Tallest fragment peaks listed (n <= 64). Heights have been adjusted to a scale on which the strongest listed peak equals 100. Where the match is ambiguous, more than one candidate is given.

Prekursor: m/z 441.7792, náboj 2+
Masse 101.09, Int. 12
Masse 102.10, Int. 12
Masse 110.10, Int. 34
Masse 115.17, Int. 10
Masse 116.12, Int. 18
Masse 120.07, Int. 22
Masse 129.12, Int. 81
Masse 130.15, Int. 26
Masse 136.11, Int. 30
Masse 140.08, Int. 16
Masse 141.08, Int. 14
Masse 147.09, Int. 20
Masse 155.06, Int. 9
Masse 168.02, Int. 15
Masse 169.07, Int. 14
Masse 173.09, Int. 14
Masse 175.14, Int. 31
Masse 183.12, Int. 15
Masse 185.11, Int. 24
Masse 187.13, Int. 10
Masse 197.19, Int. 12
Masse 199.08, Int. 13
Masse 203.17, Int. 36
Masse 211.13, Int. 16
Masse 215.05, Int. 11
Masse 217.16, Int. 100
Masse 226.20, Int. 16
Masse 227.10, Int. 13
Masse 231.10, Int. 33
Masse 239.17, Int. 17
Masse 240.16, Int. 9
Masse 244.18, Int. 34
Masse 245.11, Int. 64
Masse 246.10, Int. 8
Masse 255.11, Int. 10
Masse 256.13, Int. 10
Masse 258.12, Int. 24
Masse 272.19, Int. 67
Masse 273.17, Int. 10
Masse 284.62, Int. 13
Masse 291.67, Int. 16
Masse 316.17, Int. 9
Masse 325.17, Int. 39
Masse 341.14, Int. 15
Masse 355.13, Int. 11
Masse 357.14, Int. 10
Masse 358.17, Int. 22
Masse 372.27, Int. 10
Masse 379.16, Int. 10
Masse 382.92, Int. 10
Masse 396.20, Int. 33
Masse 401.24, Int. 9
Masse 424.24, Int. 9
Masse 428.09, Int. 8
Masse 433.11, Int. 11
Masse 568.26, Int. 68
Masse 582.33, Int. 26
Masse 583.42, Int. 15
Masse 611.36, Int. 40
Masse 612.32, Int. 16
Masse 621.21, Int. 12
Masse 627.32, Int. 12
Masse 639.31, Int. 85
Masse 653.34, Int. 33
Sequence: RSGKIPPK - fair; alternatively VRIIEPR - speculative
Precursor neutral mass: 881.544 Da
Assigned peaks (best match): y6+ or b6+ 639.31 | a1+ or y1-H2O+ 129.12 | y2+ or b2+ 244.18 | y5+ 582.33 | y1+ 147.09 | y5++ 291.67 | y3+ 341.14

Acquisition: organism=Homo sapiens. Sample conditions: material: cervical cytology cells (ThinPrep liquid-based sample); method: Orbitrap Fusion Lumos, DDA. Protease: trypsin. Fragment m/z values are accurate only to about 0.5.